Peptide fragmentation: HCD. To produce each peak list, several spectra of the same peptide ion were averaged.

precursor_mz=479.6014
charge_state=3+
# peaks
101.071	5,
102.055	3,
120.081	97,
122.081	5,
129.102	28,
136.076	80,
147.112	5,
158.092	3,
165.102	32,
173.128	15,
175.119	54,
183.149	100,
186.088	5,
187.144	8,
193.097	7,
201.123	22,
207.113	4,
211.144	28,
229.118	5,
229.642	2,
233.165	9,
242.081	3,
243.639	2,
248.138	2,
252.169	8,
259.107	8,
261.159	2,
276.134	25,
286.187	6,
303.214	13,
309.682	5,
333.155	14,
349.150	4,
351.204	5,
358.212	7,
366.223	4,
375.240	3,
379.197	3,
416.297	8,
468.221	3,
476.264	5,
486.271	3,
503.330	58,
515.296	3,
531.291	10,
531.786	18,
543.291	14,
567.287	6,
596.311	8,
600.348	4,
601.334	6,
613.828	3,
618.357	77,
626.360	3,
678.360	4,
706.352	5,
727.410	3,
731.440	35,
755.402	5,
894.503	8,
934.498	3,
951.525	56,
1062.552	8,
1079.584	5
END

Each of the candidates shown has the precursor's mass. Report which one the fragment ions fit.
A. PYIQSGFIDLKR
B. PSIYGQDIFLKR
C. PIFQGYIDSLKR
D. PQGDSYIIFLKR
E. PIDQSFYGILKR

C fits best. Matched fragment ions of the b and y series: 3 for A, 3 for B, 19 for C, 3 for D and 6 for E.

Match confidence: 99%
Peak labels:
| m/z | ion |
|---|---|
| 101.071 | imm. Q |
| 120.081 | imm. F |
| 136.076 | imm. Y |
| 158.092 | y(1)-NH3 |
| 173.128 | int(SL-CO) |
| 175.119 | y(1) |
| 183.149 | a(2) |
| 186.088 | int(QG) |
| 201.123 | int(SL) |
| 211.144 | b(2) |
| 229.118 | int(ID) |
| 233.165 | int(IF-CO) |
| 248.138 | int(FQ-CO) |
| 252.169 | y(4) 2+ |
| 261.159 | int(IF) |
| 276.134 | int(FQ) |
| 286.187 | y(2)-NH3 |
| 303.214 | y(2) |
| 309.682 | y(5) 2+ |
| 333.155 | int(FQG) |
| 349.150 | int(QGY) |
| 358.212 | b(3) |
| 366.223 | y(6) 2+ |
| 416.297 | y(3) |
| 476.264 | y(8) 2+ |
| 486.271 | b(4) |
| 503.330 | y(4) |
| 515.296 | a(5) |
| 531.291 | y(9)-H2O 2+ |
| 531.786 | y(9)-NH3 2+ |
| 543.291 | b(5) |
| 600.348 | y(5)-H2O |
| 601.334 | y(5)-NH3 |
| 613.828 | y(10) 2+ |
| 618.357 | y(5) |
| 678.360 | a(6) |
| 706.352 | b(6) |
| 731.440 | y(6) |
| 894.503 | y(7) |
| 951.525 | y(8) |
| 1062.552 | y(9)-NH3 |
| 1079.584 | y(9) |